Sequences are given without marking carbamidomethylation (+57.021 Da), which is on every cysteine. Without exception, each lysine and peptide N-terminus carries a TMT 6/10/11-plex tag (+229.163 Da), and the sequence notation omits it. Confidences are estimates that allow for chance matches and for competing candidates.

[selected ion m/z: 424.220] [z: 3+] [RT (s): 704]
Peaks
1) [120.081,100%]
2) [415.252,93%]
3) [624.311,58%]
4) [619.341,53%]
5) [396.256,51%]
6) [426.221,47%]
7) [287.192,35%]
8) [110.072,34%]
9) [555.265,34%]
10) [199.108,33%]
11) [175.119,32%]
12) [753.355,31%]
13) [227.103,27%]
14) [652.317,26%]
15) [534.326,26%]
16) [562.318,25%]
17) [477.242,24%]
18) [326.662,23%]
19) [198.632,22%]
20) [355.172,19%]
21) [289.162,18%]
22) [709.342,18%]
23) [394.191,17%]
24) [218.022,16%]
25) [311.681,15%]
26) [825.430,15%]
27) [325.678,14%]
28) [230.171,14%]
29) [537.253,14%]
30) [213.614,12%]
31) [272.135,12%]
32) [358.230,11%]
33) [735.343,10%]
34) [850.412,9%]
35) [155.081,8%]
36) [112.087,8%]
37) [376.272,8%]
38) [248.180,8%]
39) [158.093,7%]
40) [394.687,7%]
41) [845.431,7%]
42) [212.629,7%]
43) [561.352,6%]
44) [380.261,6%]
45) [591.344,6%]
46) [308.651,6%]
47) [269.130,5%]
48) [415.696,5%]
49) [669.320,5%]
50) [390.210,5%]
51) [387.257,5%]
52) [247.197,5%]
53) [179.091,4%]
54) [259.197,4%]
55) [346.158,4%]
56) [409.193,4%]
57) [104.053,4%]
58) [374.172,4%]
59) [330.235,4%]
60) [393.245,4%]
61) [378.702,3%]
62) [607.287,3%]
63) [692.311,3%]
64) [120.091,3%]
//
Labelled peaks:
m/z 110.072: H immonium
m/z 112.087: R-NH3 immonium
m/z 120.081: F immonium
m/z 155.081: int(GP)
m/z 158.093: y1-NH3
m/z 175.119: y1
m/z 199.108: int(PE-CO)
m/z 213.614: y3^2
m/z 227.103: int(PE)
m/z 230.171: whole tag
m/z 259.197: a1
m/z 269.130: y4-H2O^2
m/z 272.135: y2-NH3
m/z 287.192: b1
m/z 289.162: y2
m/z 326.662: y5^2
m/z 330.235: a2
m/z 355.172: y6^2
m/z 358.230: b2
m/z 387.257: a3
m/z 409.193: y3-NH3
m/z 415.252: b3
m/z 426.221: y3
m/z 534.326: a4
m/z 537.253: y4-H2O
m/z 555.265: y4
m/z 562.318: b4
m/z 591.344: a5
m/z 619.341: b5
m/z 652.317: y5
m/z 692.311: y6-NH3
m/z 709.342: y6
m/z 845.431: b7
Peptide: GAGFGPEHNR (0.99)
Bonds covered: 9 of 9
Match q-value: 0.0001
Observed mass: 1269.638 Da

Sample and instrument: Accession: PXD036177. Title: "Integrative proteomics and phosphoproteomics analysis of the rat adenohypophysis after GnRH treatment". Source organism: Rattus norvegicus. Recorded for this sample: material: adenohypophysis; multiplexed conditions: negative control and GnRH (gonadorelin) treated. Peptides were generated by digestion with trypsin. Instrument = Q Exactive HF; fragmentation = HCD.